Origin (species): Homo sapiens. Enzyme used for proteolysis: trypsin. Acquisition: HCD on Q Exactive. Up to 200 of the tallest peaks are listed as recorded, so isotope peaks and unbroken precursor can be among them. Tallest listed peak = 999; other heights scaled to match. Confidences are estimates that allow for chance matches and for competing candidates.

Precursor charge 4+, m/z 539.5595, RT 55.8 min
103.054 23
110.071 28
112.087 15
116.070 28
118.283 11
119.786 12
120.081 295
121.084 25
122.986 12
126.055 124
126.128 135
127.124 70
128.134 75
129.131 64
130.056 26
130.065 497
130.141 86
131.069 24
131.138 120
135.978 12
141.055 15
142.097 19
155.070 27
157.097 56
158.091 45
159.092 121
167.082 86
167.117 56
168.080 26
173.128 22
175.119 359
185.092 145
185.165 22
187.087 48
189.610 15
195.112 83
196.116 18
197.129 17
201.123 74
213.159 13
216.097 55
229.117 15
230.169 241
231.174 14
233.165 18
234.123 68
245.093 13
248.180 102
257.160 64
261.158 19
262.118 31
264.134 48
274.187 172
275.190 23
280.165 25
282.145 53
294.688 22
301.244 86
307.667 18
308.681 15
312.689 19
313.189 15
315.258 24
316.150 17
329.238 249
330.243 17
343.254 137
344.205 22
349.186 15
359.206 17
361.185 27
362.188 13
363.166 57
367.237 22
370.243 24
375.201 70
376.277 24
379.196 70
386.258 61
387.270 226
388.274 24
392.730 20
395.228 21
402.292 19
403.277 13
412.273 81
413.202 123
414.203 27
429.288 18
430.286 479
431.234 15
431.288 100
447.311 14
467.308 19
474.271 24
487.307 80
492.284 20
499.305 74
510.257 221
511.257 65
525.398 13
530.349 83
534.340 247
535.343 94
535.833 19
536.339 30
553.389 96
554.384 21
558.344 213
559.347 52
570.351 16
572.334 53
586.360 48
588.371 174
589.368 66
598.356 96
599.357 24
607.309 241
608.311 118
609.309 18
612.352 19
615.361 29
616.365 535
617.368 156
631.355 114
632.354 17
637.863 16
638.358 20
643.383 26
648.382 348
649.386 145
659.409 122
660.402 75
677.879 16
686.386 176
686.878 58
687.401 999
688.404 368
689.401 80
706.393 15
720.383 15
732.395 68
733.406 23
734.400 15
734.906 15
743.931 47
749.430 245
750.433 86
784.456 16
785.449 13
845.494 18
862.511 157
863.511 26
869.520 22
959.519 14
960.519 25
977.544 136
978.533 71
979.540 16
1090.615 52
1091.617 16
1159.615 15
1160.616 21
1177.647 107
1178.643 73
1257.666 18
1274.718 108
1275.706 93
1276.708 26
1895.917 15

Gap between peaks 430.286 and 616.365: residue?
Here the gap is 186.079, a match for tryptophan (W) with its residue mass of 186.079.

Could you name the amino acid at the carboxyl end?
The residue is arginine (R).

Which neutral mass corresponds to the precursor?
Computed: 2154.209 Da. Method: (m/z − 1.00728) × 4.

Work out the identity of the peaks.
687.401 b4, 616.365 b3, 430.286 b2, 688.404 b4 isotope, 175.119 y1, 648.382 y5, 120.081 imm. F, 329.238 b1, 534.340 y4, 749.430 y6, 607.309 int PPPSID, 230.169 whole tag, 387.270 y3, 510.257 int PPSID, 686.386 y12^2+, 588.371 a3, 274.187 y2, 862.511 y7, 617.368 b3 isotope, 649.386 y5 isotope, 185.092 int PS, 977.544 y8, 126.128 reporter, 413.202 int PSID, 659.409 a4, 159.092 imm. W, 131.138 reporter, 608.311 int PPPSID isotope, 631.355 y5-17, 1274.718 y11, 1177.647 y10, 431.288 b2 isotope, 598.356 b3-18, 535.343 y4 isotope, 301.244 a1, 167.082 int PS-18, 130.141 reporter, 750.433 y6 isotope, 195.112 int PP, 412.273 b2-18, 128.134 reporter, 201.123 int SI, 1178.643 y10 isotope, 127.124 reporter, 379.196 int PPPS, 375.201 int NFL, 234.123 int NF-28, 511.257 int PPSID isotope, 129.131 reporter, 257.160 y2-17, 363.166 int TNF, 167.117 int PP-28, 157.097 int PS-28, 216.097 int TN, 282.145 int PPS, 1090.615 y9, 264.134 int PPS-18, 158.091 y1-17, 262.118 int NF, 414.203 int PSID isotope, 863.511 y7 isotope, 121.084 imm. F isotope, 960.519 y8-17, 388.274 y3 isotope, 370.243 y3-17, 599.357 b3-18 isotope, 474.271 int NFLV, 275.190 y2 isotope, 173.128 int SI-28, 185.165 int LV-28, 395.228 int PPSI, 492.284 int PPPSI, 402.292 a2, 261.158 int FL, 845.494 y7-17, 196.116 int PP isotope, 609.309 int PPPSID 2nd isotope, 233.165 int FL-28, 316.150 int SID, 632.354 y5-17 isotope, 330.243 b1 isotope, 1091.617 y9 isotope, 784.456 b5, 637.863 y11^2+, 229.117 int ID, 112.087 imm. R-17, 734.906 y13^2+, 231.174 whole tag isotope, 213.159 int LV

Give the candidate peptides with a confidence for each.
- (tmt)-VTWAPPPSIDLTNFLVR (prob. 0.99)

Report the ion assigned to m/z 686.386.
m/z 686.386: y12^2+, the last 12 residues (PPSIDLTNFLVR), charge 2+.

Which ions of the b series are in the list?
b1, b2, b3, b4 and b5.